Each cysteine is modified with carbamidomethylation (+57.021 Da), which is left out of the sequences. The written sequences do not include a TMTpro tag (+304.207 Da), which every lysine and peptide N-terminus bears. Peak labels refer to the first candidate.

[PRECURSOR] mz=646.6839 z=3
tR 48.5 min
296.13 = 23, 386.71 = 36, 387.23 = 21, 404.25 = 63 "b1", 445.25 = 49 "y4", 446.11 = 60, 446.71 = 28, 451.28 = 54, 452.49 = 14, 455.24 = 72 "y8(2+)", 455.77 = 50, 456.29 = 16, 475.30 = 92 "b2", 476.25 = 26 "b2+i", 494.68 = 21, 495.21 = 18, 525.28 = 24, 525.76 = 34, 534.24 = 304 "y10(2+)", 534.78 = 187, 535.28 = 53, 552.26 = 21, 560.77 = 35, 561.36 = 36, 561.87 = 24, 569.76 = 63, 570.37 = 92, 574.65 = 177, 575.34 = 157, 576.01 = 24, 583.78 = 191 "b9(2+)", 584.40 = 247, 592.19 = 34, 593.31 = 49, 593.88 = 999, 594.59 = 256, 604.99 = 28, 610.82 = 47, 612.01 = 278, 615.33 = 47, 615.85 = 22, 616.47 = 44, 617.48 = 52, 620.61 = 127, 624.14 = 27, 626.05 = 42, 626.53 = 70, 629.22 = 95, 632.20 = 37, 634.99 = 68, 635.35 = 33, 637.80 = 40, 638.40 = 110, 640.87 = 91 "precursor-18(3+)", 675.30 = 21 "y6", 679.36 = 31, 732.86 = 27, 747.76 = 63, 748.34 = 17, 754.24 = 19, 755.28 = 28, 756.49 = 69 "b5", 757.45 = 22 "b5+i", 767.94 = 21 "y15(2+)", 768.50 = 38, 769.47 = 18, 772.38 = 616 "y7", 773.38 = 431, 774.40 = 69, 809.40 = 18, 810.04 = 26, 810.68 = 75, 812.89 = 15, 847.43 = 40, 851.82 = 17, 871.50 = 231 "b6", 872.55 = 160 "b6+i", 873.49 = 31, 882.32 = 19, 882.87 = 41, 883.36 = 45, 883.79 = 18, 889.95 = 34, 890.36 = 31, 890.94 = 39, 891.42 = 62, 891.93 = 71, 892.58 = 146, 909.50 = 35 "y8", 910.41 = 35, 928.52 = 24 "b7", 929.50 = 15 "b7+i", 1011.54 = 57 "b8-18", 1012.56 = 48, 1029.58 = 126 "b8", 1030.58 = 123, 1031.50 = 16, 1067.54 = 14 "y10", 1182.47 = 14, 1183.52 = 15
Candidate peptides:
  VAPAIDGTHPTEAQAR (99%)
Mass error: +0.4 ppm
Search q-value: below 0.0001
Source protein: Lipoprotein (KY5_1924c, A0A291Q5Q7)
Residues: 310-325
Species: Streptomyces formicae
Precursor neutral mass: 1937.030 Da
Residues whose order the peaks leave open: P3-I5, T11-E12, A13-R16

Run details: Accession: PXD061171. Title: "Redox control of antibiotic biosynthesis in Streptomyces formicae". The sample was prepared from Streptomyces formicae. The peptides come from proteins digested with trypsin. The measurements used Orbitrap Eclipse as the mass spectrometer and CID for fragmentation. Fragment m/z values are accurate only to about 0.5.